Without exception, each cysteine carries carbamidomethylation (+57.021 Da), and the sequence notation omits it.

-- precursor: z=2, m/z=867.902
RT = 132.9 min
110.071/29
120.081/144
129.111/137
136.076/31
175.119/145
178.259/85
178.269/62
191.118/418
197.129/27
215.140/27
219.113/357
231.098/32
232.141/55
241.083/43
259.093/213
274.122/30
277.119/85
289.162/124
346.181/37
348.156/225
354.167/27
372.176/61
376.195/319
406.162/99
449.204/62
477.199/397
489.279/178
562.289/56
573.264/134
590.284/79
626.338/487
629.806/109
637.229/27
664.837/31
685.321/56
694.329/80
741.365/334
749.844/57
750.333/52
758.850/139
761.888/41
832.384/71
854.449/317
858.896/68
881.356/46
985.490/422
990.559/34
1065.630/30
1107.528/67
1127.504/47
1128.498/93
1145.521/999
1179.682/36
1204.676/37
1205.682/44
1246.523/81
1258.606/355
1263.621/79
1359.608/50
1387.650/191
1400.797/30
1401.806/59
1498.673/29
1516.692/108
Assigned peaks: 175.119 y1 +R, 232.141 y2 +G, 289.162 y3 +G, 376.195 y4 +S, 489.279 y5 +L, 626.338 y6 +H, 741.365 y7 +D, 854.449 y8 +L, 985.490 y9 +M, 1145.521 y10 +C, 573.264 y10++, 1258.606 y11 +I, 629.806 y11++, 1387.650 y12 +E, 694.329 y12++, 1516.692 y13 +E, 758.850 y13++, 832.384 y14++ +F, 219.113 b2 +AF, 348.156 b3 +E, 477.199 b4 +E, 590.284 b5 +I, 881.356 b7 +CM, 1246.523 b10 +LDH, 1359.608 b11 +L, 1127.504 y10-H2O, 1128.498 y10-NH3, 685.321 y12-H2O++, 1498.673 y13-H2O, 749.844 y13-H2O++, 750.333 y13-NH3++, 191.118 a2, 449.204 a4, 562.289 a5, 858.896 precursor-H2O++, 231.098 int EE-CO, 241.083 int EE-H2O, 259.093 int EE, 274.122 int IC, 277.119 int FE, 354.167 int EEI-H2O, 372.176 int EEI, 406.162 int FEE, 110.071 Imm-H, 120.081 Imm-F
Possible sequences:
- AFEEICMLDHLSGGR, 99%
Mods: only the fixed ones
Explained intensity: 89%
Bonds covered: 14 of 14
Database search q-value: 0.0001
Taxon: Rhizobium etli
Precursor neutral mass: 1733.789 Da
Stretches of unproven order: none

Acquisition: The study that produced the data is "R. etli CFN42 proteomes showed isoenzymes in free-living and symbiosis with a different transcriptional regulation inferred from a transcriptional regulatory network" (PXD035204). Sampled organism(s): Rhizobium etli CFN 42. The sample: strain: CFN42; material: free-living cells; setting: free-living culture; time: 6 h growth; medium: minimal medium with ammonium chloride and succinate. The peptides result from digestion with trypsin. Acquisition details: instrument LTQ, fragmentation HCD.